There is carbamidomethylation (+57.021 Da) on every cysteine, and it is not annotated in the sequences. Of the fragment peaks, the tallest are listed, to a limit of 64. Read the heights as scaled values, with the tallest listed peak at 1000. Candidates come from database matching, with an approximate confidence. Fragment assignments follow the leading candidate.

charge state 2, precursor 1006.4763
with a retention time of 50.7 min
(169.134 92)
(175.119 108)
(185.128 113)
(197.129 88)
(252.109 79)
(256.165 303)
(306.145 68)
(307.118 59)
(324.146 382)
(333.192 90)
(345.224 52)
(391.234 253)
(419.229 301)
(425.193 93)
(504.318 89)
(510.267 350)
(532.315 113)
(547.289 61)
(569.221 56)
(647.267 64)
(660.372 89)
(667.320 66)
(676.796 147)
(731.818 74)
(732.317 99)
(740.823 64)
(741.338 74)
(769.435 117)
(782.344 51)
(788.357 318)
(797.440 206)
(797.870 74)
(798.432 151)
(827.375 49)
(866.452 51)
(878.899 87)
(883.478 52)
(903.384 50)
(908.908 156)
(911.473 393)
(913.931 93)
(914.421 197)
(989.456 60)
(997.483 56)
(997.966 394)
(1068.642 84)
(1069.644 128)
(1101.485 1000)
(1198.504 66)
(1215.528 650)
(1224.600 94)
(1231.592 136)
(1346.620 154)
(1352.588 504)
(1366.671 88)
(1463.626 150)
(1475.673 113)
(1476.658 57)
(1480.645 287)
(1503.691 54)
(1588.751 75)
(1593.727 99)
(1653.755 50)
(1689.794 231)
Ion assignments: 1101.485 [y9], 1215.528 [y10], 1352.588 [y11], 997.966 [precursor-NH3++], 911.473 [b8], 510.267 [y4], 788.357 [y6], 256.165 [b3], 419.229 [b4], 1480.645 [y12], 391.234 [a4], 914.421 [y15++], 1463.626 [y12-NH3], 676.796 [y11++], 185.128 [b2], 532.315 [b5], 175.119 [y1], 1593.727 [y13], 732.317 [y12-NH3++], 1224.600 [b11], 504.318 [a5], 660.372 [b6], 878.899 [y14++], 252.109 [HN internal], 731.818 [y12-H2O++], 306.145 [AAY internal], 1198.504 [y10-NH3], 740.823 [y12++], 997.483 [precursor-H2O++], 883.478 [a8], 903.384 [y7]
Best candidate: LAAYIQHNPTDYDATYR
Probability: 99%
Mods: none
Elemental formula: C90H130N24O29
Mass error: -2.7 ppm
Intensity explained: 66%
Cleavages seen: 11 of 16
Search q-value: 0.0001
Observed mass: 2010.938 Da

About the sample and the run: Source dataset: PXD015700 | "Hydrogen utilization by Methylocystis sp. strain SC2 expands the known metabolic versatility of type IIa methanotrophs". Sample from Methylocystis hydrogenophila. Protein digestion was performed with trypsin. Spectrometer: Q Exactive.